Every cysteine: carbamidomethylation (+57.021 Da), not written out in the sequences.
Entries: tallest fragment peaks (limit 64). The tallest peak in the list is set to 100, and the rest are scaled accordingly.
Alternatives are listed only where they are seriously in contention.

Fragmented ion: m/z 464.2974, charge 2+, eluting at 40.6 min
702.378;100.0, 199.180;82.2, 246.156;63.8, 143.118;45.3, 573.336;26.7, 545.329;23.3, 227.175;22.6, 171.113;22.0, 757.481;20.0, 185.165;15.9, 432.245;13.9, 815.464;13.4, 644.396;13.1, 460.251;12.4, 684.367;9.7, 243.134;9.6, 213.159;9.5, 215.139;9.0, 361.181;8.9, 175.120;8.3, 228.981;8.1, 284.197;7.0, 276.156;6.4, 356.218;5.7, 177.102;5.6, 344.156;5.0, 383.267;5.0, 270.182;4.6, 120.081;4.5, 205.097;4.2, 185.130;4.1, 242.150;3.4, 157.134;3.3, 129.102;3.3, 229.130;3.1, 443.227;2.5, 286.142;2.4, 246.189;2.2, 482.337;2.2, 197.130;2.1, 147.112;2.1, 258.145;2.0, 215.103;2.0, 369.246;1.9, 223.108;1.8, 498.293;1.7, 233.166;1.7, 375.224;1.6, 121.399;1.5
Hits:
1. AVLVIGVEK (99%)
Chemical formula: C43H78N10O12 | Calculated mass: 926.5801 Da | Bond coverage: 7 of 8
Explained peaks: y1-H2O = 129.102, a2 = 143.118, y1 = 147.112, b2 = 171.113, y2-H2O = 258.145, internal VIG = 270.182, y2 = 276.156, b3 = 284.197, internal GVE = 286.142, y3 = 375.224, b4 = 383.267, y4 = 432.245, y5 = 545.329, y6 = 644.396, y7 = 757.481

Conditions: Sample details: organism: Metallosphaera javensis; material: whole cells; treatment: none (host monoculture). The digesting enzyme was trypsin. MS/MS on Orbitrap Exploris 480, fragmentation by HCD.